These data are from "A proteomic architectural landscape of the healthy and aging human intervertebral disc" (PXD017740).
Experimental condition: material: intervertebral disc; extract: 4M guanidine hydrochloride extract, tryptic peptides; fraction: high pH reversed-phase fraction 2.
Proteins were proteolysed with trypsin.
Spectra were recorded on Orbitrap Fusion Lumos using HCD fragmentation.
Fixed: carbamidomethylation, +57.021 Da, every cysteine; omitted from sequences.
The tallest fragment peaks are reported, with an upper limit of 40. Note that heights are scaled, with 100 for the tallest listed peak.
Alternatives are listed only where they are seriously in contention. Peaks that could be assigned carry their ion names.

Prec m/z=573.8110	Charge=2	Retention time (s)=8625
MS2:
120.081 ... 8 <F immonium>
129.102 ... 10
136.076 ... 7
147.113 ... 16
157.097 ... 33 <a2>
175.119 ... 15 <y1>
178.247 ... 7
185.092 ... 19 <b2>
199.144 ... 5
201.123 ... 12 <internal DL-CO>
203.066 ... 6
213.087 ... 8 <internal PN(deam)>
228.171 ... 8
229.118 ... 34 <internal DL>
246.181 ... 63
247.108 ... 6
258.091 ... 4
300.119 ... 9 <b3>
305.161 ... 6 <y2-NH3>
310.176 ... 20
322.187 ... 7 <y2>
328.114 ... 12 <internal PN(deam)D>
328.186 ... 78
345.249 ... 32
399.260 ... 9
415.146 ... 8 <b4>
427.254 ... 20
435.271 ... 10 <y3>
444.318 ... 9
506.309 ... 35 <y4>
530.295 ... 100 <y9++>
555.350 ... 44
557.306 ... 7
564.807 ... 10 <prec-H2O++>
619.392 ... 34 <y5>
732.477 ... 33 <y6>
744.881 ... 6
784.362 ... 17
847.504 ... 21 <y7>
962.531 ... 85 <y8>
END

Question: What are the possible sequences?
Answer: SPN(deam)DLLALFR, 99%

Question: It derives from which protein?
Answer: Peroxidasin homolog (PXDN, Q92626), residues 653 to 662.